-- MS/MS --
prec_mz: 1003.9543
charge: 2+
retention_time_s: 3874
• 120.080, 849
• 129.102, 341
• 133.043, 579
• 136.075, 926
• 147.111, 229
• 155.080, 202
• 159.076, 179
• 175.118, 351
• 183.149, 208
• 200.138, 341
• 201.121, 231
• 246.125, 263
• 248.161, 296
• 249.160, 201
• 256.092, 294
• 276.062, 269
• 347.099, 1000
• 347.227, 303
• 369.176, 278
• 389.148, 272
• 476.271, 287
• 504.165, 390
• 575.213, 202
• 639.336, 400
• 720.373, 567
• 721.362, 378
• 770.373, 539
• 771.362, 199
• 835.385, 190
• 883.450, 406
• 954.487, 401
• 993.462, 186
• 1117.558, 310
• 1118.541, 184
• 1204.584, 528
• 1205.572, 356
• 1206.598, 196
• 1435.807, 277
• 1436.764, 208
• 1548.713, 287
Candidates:
  ADC[+57.0215]LDDLSYAIMYEVTK (secure, 99%)
Modifications: carbamidomethylation on C3
Formula: C87H135N19O31S2
Error: -3.6 ppm
Explained intensity: 55%
Backbone bonds with an ion: 12 of 16
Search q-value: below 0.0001
Observed mass: 2005.894 Da
Order not fixed by the main ion series: A1-C3, L4-D5, D6-L7
Assigned peaks: 147.111 [y1] | 248.161 [y2] | 347.227 [y3] | 476.271 [y4] | 639.336 [y5] | 770.373 [y6] | 883.450 [y7] | 954.487 [y8] | 1117.558 [y9] | 1204.584 [y10] | 347.099 [b3] | 575.213 [b5] | 129.102 [y1-H2O] | 159.076 [a2] | 201.121 [internal-LS] | 276.062 [internal-DC[+57.0215]] | 389.148 [internal-DC[+57.0215]L] | 133.043 [imm(C(cam))] | 136.075 [imm(Y)]

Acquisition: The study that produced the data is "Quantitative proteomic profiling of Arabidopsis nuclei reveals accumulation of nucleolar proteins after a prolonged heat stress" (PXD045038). Origin (species): Arabidopsis thaliana. Recorded for this sample: strain: Col-0; material: seedling nuclei; time: 15-day-old seedlings; medium: MS medium with 1% sucrose; extract: nuclear protein extract. Protease for the digest: trypsin. Instrument of acquisition: Q Exactive Plus.